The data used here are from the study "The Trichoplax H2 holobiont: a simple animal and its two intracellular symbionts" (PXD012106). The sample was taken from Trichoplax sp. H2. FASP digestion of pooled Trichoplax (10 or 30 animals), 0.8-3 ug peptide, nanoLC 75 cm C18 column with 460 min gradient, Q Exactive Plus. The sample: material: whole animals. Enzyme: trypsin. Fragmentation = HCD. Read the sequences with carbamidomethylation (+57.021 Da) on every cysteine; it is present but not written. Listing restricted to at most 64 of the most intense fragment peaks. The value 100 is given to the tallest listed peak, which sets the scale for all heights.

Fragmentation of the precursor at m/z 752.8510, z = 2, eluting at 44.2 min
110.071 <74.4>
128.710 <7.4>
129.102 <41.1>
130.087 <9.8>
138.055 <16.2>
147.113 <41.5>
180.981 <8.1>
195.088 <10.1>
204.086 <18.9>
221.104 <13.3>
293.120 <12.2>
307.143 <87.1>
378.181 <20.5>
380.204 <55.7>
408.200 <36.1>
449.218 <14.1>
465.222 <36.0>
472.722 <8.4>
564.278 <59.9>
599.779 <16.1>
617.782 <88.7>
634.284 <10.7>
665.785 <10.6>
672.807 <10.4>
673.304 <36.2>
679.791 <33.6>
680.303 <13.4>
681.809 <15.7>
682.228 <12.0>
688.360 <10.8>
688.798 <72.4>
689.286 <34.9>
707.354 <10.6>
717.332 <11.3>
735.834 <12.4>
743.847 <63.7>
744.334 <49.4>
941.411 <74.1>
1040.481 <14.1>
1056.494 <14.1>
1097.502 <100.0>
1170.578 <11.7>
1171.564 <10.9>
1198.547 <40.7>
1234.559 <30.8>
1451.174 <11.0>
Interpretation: AAQHGVGAVNEAACK with a sodium ion in place of a proton (+21.982 Da) (unlocalised)
ID confidence: 0.90
Source protein: Hcy-binding domain-containing protein (TRIADDRAFT_63716, B3RR62)
Neutral mass: 1503.687 Da
Explained peaks:
imm. H: 110.071
y(1)-H2O: 129.102
y(1)-NH3: 130.087
y(1): 147.113
int(HG): 195.088
y(2): 307.143
y(3): 378.181
a(4): 380.204
b(4): 408.200
y(4): 449.218
b(5): 465.222
b(13) 2+: 599.779
y(12) 2+: 617.782
y(13)-H2O 2+: 672.807
y(13)-NH3 2+: 673.304
b(14) 2+: 679.791
y(13) 2+: 681.809
y(14) 2+: 717.332
precursor-H2O 2+: 743.847
precursor-NH3 2+: 744.334
y(9): 941.411
y(10): 1040.481
b(11): 1056.494
y(11): 1097.502
b(13): 1198.547
y(12): 1234.559